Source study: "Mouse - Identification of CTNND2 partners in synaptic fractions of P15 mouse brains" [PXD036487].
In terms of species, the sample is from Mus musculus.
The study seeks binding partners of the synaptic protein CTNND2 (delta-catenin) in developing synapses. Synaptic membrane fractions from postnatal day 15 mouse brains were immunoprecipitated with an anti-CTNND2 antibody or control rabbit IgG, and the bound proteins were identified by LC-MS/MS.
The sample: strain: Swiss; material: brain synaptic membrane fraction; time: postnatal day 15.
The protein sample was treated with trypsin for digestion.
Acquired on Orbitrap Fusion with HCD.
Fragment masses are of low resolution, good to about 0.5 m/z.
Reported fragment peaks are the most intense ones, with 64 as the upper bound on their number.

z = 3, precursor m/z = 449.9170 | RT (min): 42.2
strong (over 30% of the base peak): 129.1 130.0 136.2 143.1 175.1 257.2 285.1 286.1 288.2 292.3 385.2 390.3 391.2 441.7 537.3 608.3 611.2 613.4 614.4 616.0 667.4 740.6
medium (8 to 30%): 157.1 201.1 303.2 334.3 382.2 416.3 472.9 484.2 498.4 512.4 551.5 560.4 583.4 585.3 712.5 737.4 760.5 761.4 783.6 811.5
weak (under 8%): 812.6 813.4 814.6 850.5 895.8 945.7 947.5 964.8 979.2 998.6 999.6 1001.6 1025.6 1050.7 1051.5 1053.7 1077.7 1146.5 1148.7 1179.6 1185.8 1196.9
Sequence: VERLIEAFSQR (high)
PTMs: none
Formula: C59H98N18O18
Calculated monoisotopic mass: 1346.7306 Da
Precursor mass error: -1.1 ppm
Matched intensity: 33%
Backbone bonds with an ion: 9 of 10
Neutral mass: 1346.729 Da
Ion assignments: y2-H2O 285.1, y1 175.1, y4 537.3, y3 390.3, y5 608.3, b5 611.2, b3 385.2, y1-H2O 157.1, a2 201.1, y9++ 560.4, b7 811.5, b4 498.4, y2 303.2, y6 737.4, y9-H2O++ 551.5, b7 iso1 812.6, y7 850.5